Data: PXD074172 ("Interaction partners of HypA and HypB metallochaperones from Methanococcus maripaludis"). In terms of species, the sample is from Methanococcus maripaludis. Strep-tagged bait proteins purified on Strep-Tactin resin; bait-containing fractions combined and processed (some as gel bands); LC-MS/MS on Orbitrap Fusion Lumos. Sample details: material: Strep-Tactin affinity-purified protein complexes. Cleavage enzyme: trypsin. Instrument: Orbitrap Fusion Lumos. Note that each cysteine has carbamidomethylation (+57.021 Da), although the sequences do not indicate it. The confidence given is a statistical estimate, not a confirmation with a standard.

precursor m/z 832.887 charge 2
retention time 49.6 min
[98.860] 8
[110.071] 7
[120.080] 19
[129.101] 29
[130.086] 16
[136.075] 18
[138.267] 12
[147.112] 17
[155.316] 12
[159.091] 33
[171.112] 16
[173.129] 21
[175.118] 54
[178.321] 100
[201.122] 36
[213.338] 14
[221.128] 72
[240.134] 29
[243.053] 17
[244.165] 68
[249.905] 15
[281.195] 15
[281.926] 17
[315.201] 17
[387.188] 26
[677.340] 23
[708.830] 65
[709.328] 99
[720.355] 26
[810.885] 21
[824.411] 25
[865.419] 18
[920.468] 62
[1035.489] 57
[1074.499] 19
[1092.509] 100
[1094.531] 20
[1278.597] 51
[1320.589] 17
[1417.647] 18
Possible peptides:
#1 LSGEWGN(+0.98)SIEESSLR | 0.99
Modifications: deamidation on N7 | Share of listed intensity explained: 39% | Cleavages seen: 7 of 14 | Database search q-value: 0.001 | Precursor neutral mass: 1663.759 Da | Order not shown by the fragments: L1-S2, G3-E4, S8-I9, E10-L14
Ion assignments:
[98.860] 8 none
[110.071] 7 none
[120.080] 19 none
[129.101] 29 none
[130.086] 16 none
[136.075] 18 none
[138.267] 12 none
[147.112] 17 none
[155.316] 12 none
[159.091] 33 imm W
[171.112] 16 none
[173.129] 21 a2
[175.118] 54 y1
[178.321] 100 none
[201.122] 36 b2
[213.338] 14 none
[221.128] 72 none
[240.134] 29 b3-18
[243.053] 17 none
[244.165] 68 none
[249.905] 15 none
[281.195] 15 none
[281.926] 17 none
[315.201] 17 none
[387.188] 26 b4
[677.340] 23 none
[708.830] 65 none
[709.328] 99 none
[720.355] 26 y6
[810.885] 21 none
[824.411] 25 none
[865.419] 18 none
[920.468] 62 y8
[1035.489] 57 y9
[1074.499] 19 y10-18
[1092.509] 100 y10
[1094.531] 20 none
[1278.597] 51 y11
[1320.589] 17 none
[1417.647] 18 none